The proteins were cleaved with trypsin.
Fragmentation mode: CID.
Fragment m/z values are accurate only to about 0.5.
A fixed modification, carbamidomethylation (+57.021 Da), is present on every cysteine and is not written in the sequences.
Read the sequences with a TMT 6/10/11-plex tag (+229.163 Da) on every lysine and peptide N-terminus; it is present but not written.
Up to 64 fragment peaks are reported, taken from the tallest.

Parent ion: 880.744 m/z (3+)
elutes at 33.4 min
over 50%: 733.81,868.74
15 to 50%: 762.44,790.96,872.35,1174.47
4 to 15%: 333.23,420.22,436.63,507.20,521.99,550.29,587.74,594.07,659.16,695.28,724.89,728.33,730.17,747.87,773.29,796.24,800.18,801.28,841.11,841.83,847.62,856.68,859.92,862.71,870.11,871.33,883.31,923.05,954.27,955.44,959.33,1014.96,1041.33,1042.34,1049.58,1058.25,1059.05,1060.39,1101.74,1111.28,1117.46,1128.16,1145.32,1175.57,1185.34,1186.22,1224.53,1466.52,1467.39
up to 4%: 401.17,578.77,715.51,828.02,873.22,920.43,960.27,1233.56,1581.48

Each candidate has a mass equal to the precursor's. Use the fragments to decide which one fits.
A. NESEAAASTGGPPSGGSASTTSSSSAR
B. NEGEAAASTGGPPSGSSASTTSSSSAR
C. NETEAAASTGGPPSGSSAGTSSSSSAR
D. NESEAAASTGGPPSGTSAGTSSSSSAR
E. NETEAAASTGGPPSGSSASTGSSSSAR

Option B: NEGEAAASTGGPPSGSSASTTSSSSAR. Totals of matched b and y ions: 10 for A, 26 for B, 5 for C, 6 for D and 5 for E.

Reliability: firm, 99%
Assigned peaks: y3 (333.23), y4 (420.22), y5 (507.20), b11²⁺ (587.74), y6 (594.07), b4 (659.16), y7 (695.28), y16-H2O²⁺ (724.89), b14²⁺ (728.33), b5 (730.17), y16²⁺ (733.81), b15-H2O²⁺ (747.87), y17²⁺ (762.44), a6 (773.29), y18²⁺ (790.96), y8 (796.24), b16²⁺ (800.18), b6 (801.28), b7 (872.35), b7 isotope (873.22), y9 (883.31), y21²⁺ (920.43), b19²⁺ (923.05), y10 (954.27), b8 (959.33), b8 isotope (960.27), b21-H2O²⁺ (1014.96), y11 (1041.33), b9 (1060.39), b10 (1117.46), b11 (1174.47), b11 isotope (1175.57), y13 (1185.34), y13 isotope (1186.22), b26-H2O²⁺ (1224.53), b26²⁺ (1233.56), y16 (1466.52), y16 isotope (1467.39)